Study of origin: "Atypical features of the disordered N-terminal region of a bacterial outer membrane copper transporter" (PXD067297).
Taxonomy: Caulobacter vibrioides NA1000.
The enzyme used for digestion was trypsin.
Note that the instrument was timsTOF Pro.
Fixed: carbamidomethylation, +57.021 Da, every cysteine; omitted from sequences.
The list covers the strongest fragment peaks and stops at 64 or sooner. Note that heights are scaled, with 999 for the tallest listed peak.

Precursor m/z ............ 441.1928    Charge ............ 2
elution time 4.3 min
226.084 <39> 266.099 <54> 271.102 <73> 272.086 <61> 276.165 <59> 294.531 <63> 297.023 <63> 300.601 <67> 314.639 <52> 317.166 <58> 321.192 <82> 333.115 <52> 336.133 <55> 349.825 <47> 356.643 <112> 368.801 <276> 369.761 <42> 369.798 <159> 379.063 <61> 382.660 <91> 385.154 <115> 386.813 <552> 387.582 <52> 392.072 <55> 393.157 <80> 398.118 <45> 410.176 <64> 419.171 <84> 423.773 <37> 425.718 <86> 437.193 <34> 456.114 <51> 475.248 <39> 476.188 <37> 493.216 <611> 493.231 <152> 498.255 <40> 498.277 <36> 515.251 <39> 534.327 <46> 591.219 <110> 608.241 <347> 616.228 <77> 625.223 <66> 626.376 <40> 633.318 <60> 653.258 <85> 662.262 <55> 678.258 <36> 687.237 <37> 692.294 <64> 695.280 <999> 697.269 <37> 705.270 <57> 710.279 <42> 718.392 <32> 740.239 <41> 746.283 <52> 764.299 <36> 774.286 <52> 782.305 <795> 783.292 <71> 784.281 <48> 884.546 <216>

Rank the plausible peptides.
{"VSSN[+0.9840]GCTR": 0.99}

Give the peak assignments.
695.280 = y6; 782.305 = y7; 493.216 = y4; 608.241 = y5; 591.219 = y5-NH3; 419.171 = y3-NH3; 276.165 = y2; 476.188 = y4-NH3; 764.299 = y7-H2O

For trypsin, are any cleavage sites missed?
Zero.

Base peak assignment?
m/z 695.280 corresponds to y6, i.e. the last 6 residues (SNGCTR), charge 1+.